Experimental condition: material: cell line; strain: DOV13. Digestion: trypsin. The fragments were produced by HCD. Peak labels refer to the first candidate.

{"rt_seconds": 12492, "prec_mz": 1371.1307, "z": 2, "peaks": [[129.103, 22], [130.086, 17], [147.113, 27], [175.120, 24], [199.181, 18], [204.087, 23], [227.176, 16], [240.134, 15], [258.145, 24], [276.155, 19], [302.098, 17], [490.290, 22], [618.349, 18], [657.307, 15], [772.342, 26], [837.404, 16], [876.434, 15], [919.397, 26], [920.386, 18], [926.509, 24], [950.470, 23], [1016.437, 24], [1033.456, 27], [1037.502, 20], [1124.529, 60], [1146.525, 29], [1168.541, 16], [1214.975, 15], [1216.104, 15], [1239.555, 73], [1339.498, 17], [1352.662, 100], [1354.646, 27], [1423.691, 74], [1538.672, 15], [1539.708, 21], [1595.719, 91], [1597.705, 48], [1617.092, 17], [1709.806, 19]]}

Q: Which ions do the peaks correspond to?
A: y1 147.113, y2 276.155, y4 490.290, y5 618.349, y8 950.470, y9 1037.502, y10 1124.529, y11 1239.555, y12 1352.662, y13 1423.691, y14 1538.672, y15 1595.719, b2 227.176, b6 657.307, b7 772.342, b8 919.397, b9 1033.456, b10 1146.525, y1-18 129.103, y1-17 130.086, y2-18 258.145, b9-17 1016.437, a2 199.181, int. EDG 302.098

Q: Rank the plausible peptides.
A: LLEDGEDFNLGDALDSSNSMQTIQ(+0.98)K
Match confidence: very high

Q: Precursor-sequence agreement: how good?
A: Calculated m/z: 1371.1265; error: +3.0 ppm.

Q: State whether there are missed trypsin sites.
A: No missed cleavages.